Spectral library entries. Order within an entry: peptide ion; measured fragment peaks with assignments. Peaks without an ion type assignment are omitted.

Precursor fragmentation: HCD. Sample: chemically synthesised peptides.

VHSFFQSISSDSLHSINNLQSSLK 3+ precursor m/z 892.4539
110.071 35 imm H
120.081 10 imm F
129.102 9 y_1-H2O
130.086 5 y_1-NH3
147.113 11 y_1
209.140 19 a_2
225.098 13 internal HS
235.107 6 internal SF
237.135 100 b_2
260.196 8 y_2
276.133 7 internal FQ
306.156 11 b_3-H2O
324.167 24 b_3
347.229 7 y_3
434.261 15 y_4
453.222 7 b_4-H2O
471.234 4 b_4
510.235 4 internal SFFQ
545.291 4 y_5-NH3
562.321 7 y_5
590.307 4 a_5
618.302 6 b_5
620.834 12 y_11 2+
720.893 5 y_13 2+
746.362 5 b_6
789.445 5 y_7
815.391 4 b_7-H2O
833.390 4 b_7
865.435 8 y_16 2+
886.780 12 p-NH3 3+
903.490 16 y_8
965.499 6 y_18 2+
965.999 10 y_18 2+ M+1
1016.571 11 y_9
1021.014 8 y_19-NH3 2+
1094.561 4 y_20-NH3 2+
1103.068 5 y_20 2+
1103.595 35 y_10
1176.585 4 y_21 2+
1211.608 9 y_22-NH3 2+
1220.124 11 y_22 2+
1240.667 15 y_11
How sure: very high, 99%

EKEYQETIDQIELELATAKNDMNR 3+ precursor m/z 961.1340
240.134 26 b_2-H2O
243.134 4 internal IE
258.144 8 b_2
369.178 10 b_3-H2O
387.187 19 b_3
420.203 14 y_3
475.231 5 y_8 2+
510.750 5 y_9 2+
532.242 6 b_4-H2O
550.252 7 b_4
567.291 10 y_10 2+
632.792 4 b_10 2+
649.268 11 y_5
660.299 5 b_5-H2O
678.309 6 b_5
688.354 6 y_12 2+
744.852 4 b_12-H2O 2+
753.854 6 b_12 2+
777.366 14 y_6
807.357 5 b_6
809.410 5 y_14 2+
810.398 5 b_13 2+
848.407 13 y_7
865.910 3 b_14-H2O 2+
866.411 6 b_14-NH3 2+
873.454 10 y_15 2+
874.918 8 b_14 2+
908.402 4 b_7
918.128 10 y_23 3+
930.962 20 y_16 2+
949.458 44 y_8
955.132 100 p-H2O 3+
987.504 14 y_17 2+
1003.467 8 b_8-H2O
1020.491 24 y_9
1038.025 30 y_18 2+
1093.542 5 y_19-H2O 2+
1102.549 26 y_19 2+
1133.577 12 y_10
1136.513 4 b_9
1158.073 8 y_20-NH3 2+
1166.580 22 y_20 2+
1231.594 6 b_21 2+
1248.113 19 y_21 2+
1262.631 7 y_11
1264.584 6 b_10
1304.118 5 y_22-NH3 2+
1312.634 24 y_22 2+
1375.688 5 y_12
1377.673 3 b_11
1506.719 3 b_12
How sure: very high, 99%

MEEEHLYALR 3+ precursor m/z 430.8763
110.071 11 imm H
136.076 8 imm Y
175.119 12 y_1
231.097 5 internal EE-CO
233.095 23 a_2
241.082 4 internal EE-H2O
259.092 5 internal EE
261.090 11 b_2
267.108 4 internal EH
288.203 5 y_2
328.619 3 b_5 2+
359.240 24 y_3
378.139 6 internal EEH-H2O
386.727 34 y_6 2+
396.152 6 internal EEH
425.199 5 p-NH3 3+
442.243 9 y_7-H2O 2+
451.248 14 y_7 2+
506.764 38 y_8-H2O 2+
515.770 35 y_8 2+
522.303 65 y_4
525.191 7 internal EEEH
571.285 100 y_9-H2O 2+
580.291 97 y_9 2+
628.241 3 a_5
635.388 40 y_5
656.233 7 b_5
772.449 12 y_6
901.487 6 y_7
How sure: very high, 99%

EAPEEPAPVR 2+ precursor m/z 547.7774
173.092 3 a_2
183.077 2 b_2-H2O
199.108 2 internal PE-CO
201.087 3 b_2
227.103 9 internal PE
280.129 2 b_3-H2O
356.145 19 internal PEE
371.240 3 y_3
409.172 2 b_4-H2O
438.733 6 y_8-H2O 2+
442.278 1 y_4
447.738 100 y_8 2+
483.257 2 y_9 2+
538.213 1 b_5-H2O
539.330 33 y_5
556.226 1 b_5
668.373 7 y_6
797.416 3 y_7
894.469 6 y_8
How sure: very high, 99%